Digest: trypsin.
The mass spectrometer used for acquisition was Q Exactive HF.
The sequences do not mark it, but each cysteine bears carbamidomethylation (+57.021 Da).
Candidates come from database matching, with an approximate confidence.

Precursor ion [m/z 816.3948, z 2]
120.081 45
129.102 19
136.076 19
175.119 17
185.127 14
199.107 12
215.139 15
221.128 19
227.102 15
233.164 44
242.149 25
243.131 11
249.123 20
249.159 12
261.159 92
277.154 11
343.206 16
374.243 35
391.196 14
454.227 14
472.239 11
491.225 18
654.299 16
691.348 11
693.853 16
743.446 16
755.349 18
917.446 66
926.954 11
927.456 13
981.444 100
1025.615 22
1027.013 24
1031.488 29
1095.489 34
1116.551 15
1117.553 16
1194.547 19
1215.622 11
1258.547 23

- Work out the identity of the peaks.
  175.119 → y1 +R
654.299 → y6
755.349 → y7 +T
981.444 → y9 +PE
491.225 → y9++
1095.489 → y10 +N
1258.547 → y11 +Y
261.159 → b2 +LF
374.243 → b3 +L
691.348 → y7-CH4SO
917.446 → y9-CH4SO
1031.488 → y10-CH4SO
1194.547 → y11-CH4SO
233.164 → a2
199.107 → internal PE-CO
227.102 → internal PE
249.159 → internal LY-CO
277.154 → internal LY
391.196 → internal LYN
120.081 → immonium F
136.076 → immonium Y

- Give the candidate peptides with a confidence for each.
  LFLYNPETGAFM(ox)GR, probability 99%